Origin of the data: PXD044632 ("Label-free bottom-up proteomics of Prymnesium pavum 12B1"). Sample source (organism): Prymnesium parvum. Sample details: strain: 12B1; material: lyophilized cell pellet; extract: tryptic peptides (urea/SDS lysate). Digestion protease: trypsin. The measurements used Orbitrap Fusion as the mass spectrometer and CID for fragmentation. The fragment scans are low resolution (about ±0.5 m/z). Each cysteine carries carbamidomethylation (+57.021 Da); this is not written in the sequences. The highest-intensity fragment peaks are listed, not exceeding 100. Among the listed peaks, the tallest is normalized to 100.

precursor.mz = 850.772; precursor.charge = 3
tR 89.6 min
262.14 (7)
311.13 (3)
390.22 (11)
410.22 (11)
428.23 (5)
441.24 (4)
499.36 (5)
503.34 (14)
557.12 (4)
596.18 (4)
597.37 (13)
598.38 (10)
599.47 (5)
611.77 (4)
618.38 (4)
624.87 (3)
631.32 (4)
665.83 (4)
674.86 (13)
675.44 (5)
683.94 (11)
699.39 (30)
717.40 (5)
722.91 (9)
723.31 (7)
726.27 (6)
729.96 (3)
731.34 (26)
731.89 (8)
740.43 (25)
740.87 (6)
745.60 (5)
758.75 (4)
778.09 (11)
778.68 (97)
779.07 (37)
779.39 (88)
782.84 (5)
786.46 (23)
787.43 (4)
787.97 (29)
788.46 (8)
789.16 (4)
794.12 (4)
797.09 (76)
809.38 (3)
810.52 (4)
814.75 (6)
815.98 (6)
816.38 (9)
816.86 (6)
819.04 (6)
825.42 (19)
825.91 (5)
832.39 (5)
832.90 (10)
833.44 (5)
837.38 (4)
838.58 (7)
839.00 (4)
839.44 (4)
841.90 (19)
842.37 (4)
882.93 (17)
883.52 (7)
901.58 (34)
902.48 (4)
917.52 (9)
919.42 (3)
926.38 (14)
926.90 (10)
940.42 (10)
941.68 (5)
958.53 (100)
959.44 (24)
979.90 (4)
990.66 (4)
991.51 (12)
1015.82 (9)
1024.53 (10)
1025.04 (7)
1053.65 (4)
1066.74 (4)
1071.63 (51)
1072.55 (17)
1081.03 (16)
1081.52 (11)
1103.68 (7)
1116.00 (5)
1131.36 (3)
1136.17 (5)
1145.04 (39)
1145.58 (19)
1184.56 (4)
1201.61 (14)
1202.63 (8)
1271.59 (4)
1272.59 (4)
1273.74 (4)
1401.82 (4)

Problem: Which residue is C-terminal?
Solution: K, that is, lysine.

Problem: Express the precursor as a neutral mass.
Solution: The calculation (m/z − 1.00728) × 3 returns 2549.294 Da.

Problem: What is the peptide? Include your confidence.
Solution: SGGVHVAGNVISGSGSILGDSPVLQDK
Conf.: 0.99
Not ruled out: none in contention

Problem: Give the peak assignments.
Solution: 262.14 (y2), 390.22 (y3), 503.34 (y4), 699.39 (y6), 786.46 (y7), 901.58 (y8), 958.53 (y9), 1071.63 (y10), 779.39 (b9), 991.51 (b11), 683.94 (b16²⁺), 740.43 (b17²⁺), 797.09 (b18²⁺), 825.42 (b19²⁺), 882.93 (b20²⁺), 926.38 (b21²⁺), 1024.53 (b23²⁺), 1081.03 (b24²⁺), 1145.04 (b25²⁺), 940.42 (y9-H2O), 1053.65 (y10-H2O), 674.86 (b16-H2O²⁺), 731.34 (b17-H2O²⁺), 787.97 (b18-H2O²⁺), 917.52 (b21-H2O²⁺), 410.22 (a5), 787.43 (y7 iso1), 902.48 (y8 iso1), 959.44 (y9 iso1), 1072.55 (y10 iso1)